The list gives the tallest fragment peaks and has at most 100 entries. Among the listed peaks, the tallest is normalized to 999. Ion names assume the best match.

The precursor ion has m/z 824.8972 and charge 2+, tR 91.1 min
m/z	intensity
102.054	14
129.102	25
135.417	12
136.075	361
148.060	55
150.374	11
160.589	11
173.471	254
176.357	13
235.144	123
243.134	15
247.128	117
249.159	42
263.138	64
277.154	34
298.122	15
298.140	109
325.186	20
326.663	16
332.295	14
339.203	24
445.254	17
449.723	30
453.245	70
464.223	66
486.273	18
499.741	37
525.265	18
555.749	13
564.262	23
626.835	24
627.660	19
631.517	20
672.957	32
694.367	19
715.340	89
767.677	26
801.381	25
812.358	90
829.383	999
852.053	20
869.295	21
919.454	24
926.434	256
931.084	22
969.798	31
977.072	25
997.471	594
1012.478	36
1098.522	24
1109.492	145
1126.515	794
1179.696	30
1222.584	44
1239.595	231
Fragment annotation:
148.060	y(1)
247.128	y(2)
325.186	b(3)
453.245	b(4)
715.340	b(6)
829.383	b(7)
926.434	b(8)
997.471	b(9)
1126.515	b(10)
1239.595	b(11)
812.358	b(7)-NH3
1109.492	b(10)-NH3
1098.522	a(10)
235.144	int YV-CO
243.134	int EL
249.159	int LY-CO
263.138	int YV
277.154	int LY
298.140	int PAE
339.203	int PLQ
486.273	int PLQF
102.054	immonium E
136.075	immonium Y
Ranked matches:
1. NPLQFDNPAELYVE, almost certain
Precursor error: +1.1 ppm | Explained intensity: 81% | Bond coverage: 10 of 13 | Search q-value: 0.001 | Precursor neutral mass: 1647.780 Da | Order not shown by the fragments: N1-L3, F5-D6

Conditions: Sample organism: Homo sapiens. Peptides presented by HLA-DQ8 were immunopurified from one EBV-transformed B lymphoblastoid cell line to identify linear, spliced and modified peptides. The design is a single sample split into HPLC fractions, with no comparison between conditions. The peptides were measured without protease digestion. Measurements were performed with Orbitrap Fusion as the instrument.